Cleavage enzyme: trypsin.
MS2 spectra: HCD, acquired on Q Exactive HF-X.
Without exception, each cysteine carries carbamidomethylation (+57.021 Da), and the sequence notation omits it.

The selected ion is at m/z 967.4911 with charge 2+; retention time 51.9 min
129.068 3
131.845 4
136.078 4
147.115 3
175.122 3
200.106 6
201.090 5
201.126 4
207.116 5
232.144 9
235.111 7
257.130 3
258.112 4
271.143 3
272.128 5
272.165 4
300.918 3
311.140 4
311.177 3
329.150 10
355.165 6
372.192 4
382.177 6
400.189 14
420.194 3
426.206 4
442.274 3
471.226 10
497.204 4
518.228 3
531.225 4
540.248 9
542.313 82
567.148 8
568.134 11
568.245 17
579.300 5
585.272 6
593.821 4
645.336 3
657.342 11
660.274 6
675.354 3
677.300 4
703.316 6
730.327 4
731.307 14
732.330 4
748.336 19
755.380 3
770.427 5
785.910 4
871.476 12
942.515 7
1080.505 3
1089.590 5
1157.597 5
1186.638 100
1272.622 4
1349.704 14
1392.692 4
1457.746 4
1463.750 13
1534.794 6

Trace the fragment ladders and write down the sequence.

Precursor neutral mass is 1932.968 Da (m/z 967.4911, charge state 2+).

The y-ion series, read from the C-terminus, with a start of 19.018 (water plus a proton):
y1 175.122: +156.104 = R
y2 232.144: +57.022 = G
y? 542.313: +310.169 = a stretch of undetermined residues
y? 657.342: +115.029 = D
y? 770.427: +113.085 = L/I
y? 871.476: +101.049 = T
y? 942.515: +71.039 = A
y? 1089.590: +147.075 = F
y? 1186.638: +97.048 = P
y? 1349.704: +163.066 = Y
y? 1463.750: +114.046 = N
y? 1534.794: +71.044 = A
Mass difference, last y ion to MH+: 399.18 = a stretch of undetermined residues

Take a proton (1.007) as the start and read the b series from the N-terminus:
b? 129.068: +128.061 = a gap that may be Q, or A + G (this step gives no order)
b? 200.106: +71.038 = A
b? 329.150: +129.044 = E
b? 400.189: +71.039 = A
b? 471.226: +71.037 = A
b? 585.272: +114.046 = N
b? 748.336: +163.064 = Y

These steps get as far as {128.061}AEAANYPFATLD{310.169}GR, leaving the gaps open. L is written for L/I.

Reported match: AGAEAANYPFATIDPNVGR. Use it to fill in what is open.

AG accounts for the 128.061 gap (calc. 128.059).
PNV accounts for the 310.169 gap (calc. 310.164).
The whole peptide comes to 1932.933 Da, against 1932.968 measured.

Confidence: 99%
Explained peaks: 175.122 y1; 232.144 y2; 542.313 y5; 657.342 y6; 770.427 y7; 871.476 y8; 942.515 y9; 1089.590 y10; 1186.638 y11; 593.821 y11^2; 1349.704 y12; 675.354 y12^2; 1463.750 y13; 1534.794 y14; 129.068 b2; 200.106 b3; 329.150 b4; 400.189 b5; 471.226 b6; 585.272 b7; 748.336 b8; 311.140 b4-H2O; 382.177 b5-H2O; 568.245 b7-NH3; 730.327 b8-H2O; 731.307 b8-NH3; 372.192 a5; 201.090 internal AE; 257.130 internal AAN; 258.112 internal GAE; 271.143 internal NVG; 272.128 internal AEA; 311.177 internal PNV; 420.194 internal AANY; 426.206 internal DPNV; 645.336 internal PFATID; 136.078 imm Y